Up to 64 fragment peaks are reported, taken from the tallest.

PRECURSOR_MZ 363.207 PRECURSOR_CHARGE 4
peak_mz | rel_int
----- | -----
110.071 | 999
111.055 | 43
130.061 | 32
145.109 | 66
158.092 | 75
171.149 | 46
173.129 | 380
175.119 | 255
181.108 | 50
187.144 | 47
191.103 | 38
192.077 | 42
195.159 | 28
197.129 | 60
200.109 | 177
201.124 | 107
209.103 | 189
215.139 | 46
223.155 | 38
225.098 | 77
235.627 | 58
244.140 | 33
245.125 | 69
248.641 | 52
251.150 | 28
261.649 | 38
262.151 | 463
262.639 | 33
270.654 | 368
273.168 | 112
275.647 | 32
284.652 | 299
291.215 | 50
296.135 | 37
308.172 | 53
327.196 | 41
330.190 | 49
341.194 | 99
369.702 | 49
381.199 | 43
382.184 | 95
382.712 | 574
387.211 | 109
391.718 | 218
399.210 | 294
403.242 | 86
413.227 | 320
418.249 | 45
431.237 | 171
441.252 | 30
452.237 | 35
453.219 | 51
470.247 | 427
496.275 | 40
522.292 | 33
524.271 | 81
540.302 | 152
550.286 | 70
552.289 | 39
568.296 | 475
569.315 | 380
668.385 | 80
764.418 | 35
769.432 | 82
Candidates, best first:
1. (+144.10)-QGTHITVVAHSR, probability 90%
2. (+144.10)-LM(+15.99)YIVTFMK(+144.10), probability 5%
Mods: an iTRAQ 4-plex tag on the N-terminus
Formula: C59[13C]3H104N21[15N]O18
Calculated monoisotopic mass: 1448.7970 Da
Intensity explained: 87%
Observed mass: 1448.799 Da
Order not fixed by the main ion series: none
Fragment matches (top candidate):
mz,ion
175.119,y1
262.151,y2
399.210,y3
200.109,y3++
470.247,y4
235.627,y4++
569.315,y5
668.385,y6
769.432,y7
273.168,b1
330.190,b2
431.237,b3
568.296,b4
284.652,b4++
341.194,b5++
391.718,b6++
441.252,b7++
158.092,y1-NH3
244.140,y2-H2O
245.125,y2-NH3
381.199,y3-H2O
382.184,y3-NH3
191.103,y3-H2O++
452.237,y4-H2O
453.219,y4-NH3
552.289,y5-NH3
413.227,b3-H2O
550.286,b4-H2O
275.647,b4-H2O++
764.418,b6-H2O
382.712,b6-H2O++
403.242,a3
540.302,a4
173.129,TV-CO internal
181.108,AH-CO internal
187.144,IT-CO internal
197.129,IT-H2O internal
201.124,TV internal
209.103,AH internal
215.139,IT internal
223.155,HI-CO internal
225.098,HS internal
251.150,HI internal
296.135,GTH internal
308.172,VAH internal
110.071,imm(H)
145.109,tag ion

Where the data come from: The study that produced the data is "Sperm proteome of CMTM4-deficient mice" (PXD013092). This sample is of Mus musculus origin. Sample details: material: sperm; itraq mix: Cmtm4 knockout and wild type. The digest was prepared with trypsin. Mass spectrometer: Q Exactive.